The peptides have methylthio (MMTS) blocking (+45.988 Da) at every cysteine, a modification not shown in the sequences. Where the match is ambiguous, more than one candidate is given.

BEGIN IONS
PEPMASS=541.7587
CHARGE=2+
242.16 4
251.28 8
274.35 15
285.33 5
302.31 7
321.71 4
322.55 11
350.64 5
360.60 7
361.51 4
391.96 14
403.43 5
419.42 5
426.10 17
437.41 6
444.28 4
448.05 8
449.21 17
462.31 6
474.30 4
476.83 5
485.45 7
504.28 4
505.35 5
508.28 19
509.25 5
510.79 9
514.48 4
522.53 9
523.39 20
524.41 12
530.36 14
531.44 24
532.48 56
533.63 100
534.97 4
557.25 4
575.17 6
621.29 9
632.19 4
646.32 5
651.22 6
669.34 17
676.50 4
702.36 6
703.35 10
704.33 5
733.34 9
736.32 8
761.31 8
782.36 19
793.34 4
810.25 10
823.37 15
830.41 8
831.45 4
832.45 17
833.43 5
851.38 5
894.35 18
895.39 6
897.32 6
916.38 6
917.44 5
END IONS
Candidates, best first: {"TSASDIADFR": 0.99}
Formula: C45H71N13O18; Monoisotopic mass: 1081.5040 Da; Error: -1.1 ppm; Share of listed intensity explained: 41%; Bond coverage: 7 of 9; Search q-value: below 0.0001; Protein's organism: Bemisia tabaci; Measured neutral mass: 1081.503 Da; Order taken from the database: T1-S2, F9-R10
Peak assignments: b_3-H2O 242.16 | b_5 462.31 | y_4 508.28 | y_4 13C 509.25 | parent-H2O 2+ 532.48 | parent-NH3 2+ 533.63 | b_6-H2O 557.25 | b_6 575.17 | y_5 621.29 | b_7 646.32 | a_8 733.34 | y_6 736.32 | b_8 761.31 | y_7 823.37 | y_8 894.35 | y_8 13C 895.39

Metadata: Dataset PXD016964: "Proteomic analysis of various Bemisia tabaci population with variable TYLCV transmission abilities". Source species: Bemisia tabaci. For digestion, trypsin was used. Measured on LTQ Orbitrap Velos. Fragment m/z values are accurate only to about 0.5.